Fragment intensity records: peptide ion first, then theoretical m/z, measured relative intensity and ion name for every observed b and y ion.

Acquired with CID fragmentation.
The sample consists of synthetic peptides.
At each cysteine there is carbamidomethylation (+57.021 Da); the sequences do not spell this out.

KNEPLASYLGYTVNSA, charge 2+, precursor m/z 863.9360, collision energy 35
243.145 4 b2
291.130 19 y3
372.188 83 b3
390.198 11 y4
452.232 11 b8++
469.241 15 b4
491.246 25 y5
537.285 16 b10++
582.325 183 b5
653.362 71 b6
669.340 212 b12++
711.331 78 y7
718.875 55 b13++
740.394 150 b7
775.896 362 b14++
819.412 999 b15++
824.415 113 y8
903.457 66 b8
987.478 46 y9
1016.541 82 b9
1073.563 36 b10
1074.510 55 y10
1145.547 185 y11
1236.626 82 b11
1258.631 19 y12
1337.674 30 b12
1355.684 188 y13
1436.742 45 b13
1484.727 33 y14
1550.785 1 b14
1598.770 3 y15
1637.817 1 b15

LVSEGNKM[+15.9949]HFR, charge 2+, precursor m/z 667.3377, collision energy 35
213.160 41 b2
300.192 29 b3
322.187 74 y2
367.692 4 y5++
424.713 11 y6++
429.234 32 b4
438.218 2 b8++
453.224 120 y7++
459.246 176 y3
486.256 32 b5
517.745 58 y8++
561.261 999 y9++
580.282 12 b10++
600.299 47 b6
606.282 200 y4
610.796 161 y10++
728.394 49 b7
734.377 69 y5
848.420 69 y6
875.429 42 b8
905.441 219 y7
1012.488 58 b9
1034.484 40 y8
1121.516 227 y9
1159.556 53 b10
1220.584 1 y10

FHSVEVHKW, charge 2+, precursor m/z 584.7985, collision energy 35
205.097 226 y1
236.121 11 b4++
285.135 252 b2
285.163 252 y4++
333.192 159 y2
350.177 72 b6++
372.167 159 b3
399.219 157 y6++
418.706 233 b7++
470.251 410 y3
471.235 387 b4
482.754 790 b8++
511.264 256 y8++
569.319 999 y4
698.362 516 y5
699.346 248 b6
797.430 173 y6
836.405 115 b7
884.462 312 y7
964.500 235 b8
1021.521 43 y8

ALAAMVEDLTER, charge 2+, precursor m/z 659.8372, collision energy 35
185.128 1 b2
256.166 133 b3
304.162 139 y2
327.203 177 b4
405.209 409 y3
431.219 26 y7++
458.243 356 b5
496.740 39 y8++
518.293 113 y4
532.258 47 y9++
557.312 536 b6
567.777 277 y10++
624.319 34 y11++
633.320 413 y5
686.354 231 b7
762.363 999 y6
801.381 100 b8
861.431 952 y7
914.465 322 b9
992.472 600 y8
1015.513 154 b10
1063.509 236 y9
1134.546 226 y10
1144.555 32 b11